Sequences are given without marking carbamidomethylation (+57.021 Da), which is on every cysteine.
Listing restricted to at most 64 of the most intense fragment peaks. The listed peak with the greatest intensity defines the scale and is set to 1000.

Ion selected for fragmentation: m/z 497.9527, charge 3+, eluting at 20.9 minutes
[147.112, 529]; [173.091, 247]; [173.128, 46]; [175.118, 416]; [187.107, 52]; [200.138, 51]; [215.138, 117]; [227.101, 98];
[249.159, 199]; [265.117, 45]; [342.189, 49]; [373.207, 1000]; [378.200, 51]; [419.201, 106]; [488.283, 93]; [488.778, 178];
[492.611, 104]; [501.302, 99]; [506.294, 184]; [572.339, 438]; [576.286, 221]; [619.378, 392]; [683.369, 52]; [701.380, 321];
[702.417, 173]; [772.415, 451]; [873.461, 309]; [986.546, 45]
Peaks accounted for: 147.112 is y1 | 373.207 is y3 | 187.107 is y3++ | 501.302 is y4 | 572.339 is y5 | 701.380 is y6 | 772.415 is y7 | 873.461 is y8 | 986.546 is y9 | 506.294 is b4 | 619.378 is b5 | 683.369 is y6-H2O | 342.189 is y6-H2O++ | 378.200 is y7-NH3++ | 488.283 is b4-H2O | 702.417 is b6-H2O | 173.091 is int TA | 200.138 is int AK | 215.138 is int TL | 227.101 is int PE | 265.117 is int YT
Possible identities:
#1 KLYTLTAEAKPEK - confident, 99%
Theoretical neutral mass: 1490.8344 Da; Cleavages seen: 8 of 12; Observed mass: 1490.836 Da; Order not shown by the fragments: K1-T4, P11-E12

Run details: The protease here was trypsin. The instrument was Q Exactive.